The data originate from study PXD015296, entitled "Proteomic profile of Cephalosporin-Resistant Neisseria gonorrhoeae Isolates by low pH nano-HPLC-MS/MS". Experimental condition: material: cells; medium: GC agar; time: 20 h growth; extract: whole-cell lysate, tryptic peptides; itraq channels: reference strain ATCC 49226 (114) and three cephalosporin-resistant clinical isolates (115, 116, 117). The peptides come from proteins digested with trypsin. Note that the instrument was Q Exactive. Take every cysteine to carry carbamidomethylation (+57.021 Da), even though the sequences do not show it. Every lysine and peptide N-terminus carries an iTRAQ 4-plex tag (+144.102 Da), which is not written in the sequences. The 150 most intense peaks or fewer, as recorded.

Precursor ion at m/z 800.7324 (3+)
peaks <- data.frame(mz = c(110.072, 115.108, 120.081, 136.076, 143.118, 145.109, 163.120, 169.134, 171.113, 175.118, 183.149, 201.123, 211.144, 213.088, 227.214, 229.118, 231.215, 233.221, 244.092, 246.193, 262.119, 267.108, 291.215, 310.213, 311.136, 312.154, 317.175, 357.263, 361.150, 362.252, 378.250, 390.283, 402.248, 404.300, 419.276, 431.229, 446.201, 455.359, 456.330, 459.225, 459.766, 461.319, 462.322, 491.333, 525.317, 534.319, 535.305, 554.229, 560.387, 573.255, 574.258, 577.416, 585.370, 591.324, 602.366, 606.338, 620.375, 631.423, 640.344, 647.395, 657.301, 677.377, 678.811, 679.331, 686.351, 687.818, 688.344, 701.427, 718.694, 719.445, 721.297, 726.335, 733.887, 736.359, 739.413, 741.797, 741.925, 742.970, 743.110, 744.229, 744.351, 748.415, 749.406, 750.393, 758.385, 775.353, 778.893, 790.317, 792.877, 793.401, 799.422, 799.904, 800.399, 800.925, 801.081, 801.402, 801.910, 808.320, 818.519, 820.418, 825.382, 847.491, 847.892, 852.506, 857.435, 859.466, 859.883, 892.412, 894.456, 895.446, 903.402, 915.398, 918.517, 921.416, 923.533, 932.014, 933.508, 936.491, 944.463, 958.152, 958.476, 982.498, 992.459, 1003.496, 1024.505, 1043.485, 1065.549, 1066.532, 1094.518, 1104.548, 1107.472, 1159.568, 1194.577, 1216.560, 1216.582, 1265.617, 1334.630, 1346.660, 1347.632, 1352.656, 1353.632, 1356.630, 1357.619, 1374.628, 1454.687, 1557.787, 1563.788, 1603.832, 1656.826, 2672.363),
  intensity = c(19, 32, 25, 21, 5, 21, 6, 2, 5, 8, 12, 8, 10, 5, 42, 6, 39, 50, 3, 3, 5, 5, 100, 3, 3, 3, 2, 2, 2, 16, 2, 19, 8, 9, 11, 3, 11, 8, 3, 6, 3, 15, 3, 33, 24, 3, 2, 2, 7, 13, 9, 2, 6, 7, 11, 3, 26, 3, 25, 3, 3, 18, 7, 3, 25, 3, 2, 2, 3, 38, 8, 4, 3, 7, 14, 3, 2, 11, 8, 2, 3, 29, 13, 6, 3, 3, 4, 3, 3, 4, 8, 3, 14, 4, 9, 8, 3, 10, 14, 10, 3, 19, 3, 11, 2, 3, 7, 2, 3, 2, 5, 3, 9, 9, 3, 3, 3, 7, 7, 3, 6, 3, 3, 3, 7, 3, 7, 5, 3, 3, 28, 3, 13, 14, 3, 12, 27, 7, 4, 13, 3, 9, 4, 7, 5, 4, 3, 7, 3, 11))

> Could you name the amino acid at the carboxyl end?
Lysine, K.

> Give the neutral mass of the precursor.
2399.175 Da, from (m/z − 1.00728) × 3.

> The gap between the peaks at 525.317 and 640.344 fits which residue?
The spacing comes out at 115.027. That corresponds to aspartate (D), residue mass 115.027.

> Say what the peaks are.
291.22: y1 | 362.25: y2 | 525.32: y3 | 640.34: y4 | 739.41: y5 | 852.51: y6 | 923.53: y7 | 446.20: b3 | 721.30: b5 | 808.32: b6 | 921.42: b7 | 992.46: b8 | 1107.47: b9 | 657.30: b5-CH4SO | 790.32: b6-H2O | 903.40: b7-H2O | 1043.49: b9-CH4SO | 136.08: Y immonium | 145.11: intact tag | 115.11: tag reporter

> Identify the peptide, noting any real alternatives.
#1 DADQM(+15.99)SIADIEQAIVDYAK 0.99

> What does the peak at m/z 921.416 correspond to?
Peak at m/z 921.416, assigned b7: the first 7 residues (DADQMSI), charge 1+.

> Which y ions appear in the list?
y1, y2, y3, y4, y5, y6 and y7.

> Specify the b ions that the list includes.
b3, b5, b6, b7, b8 and b9.

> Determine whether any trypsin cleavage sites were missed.
Zero.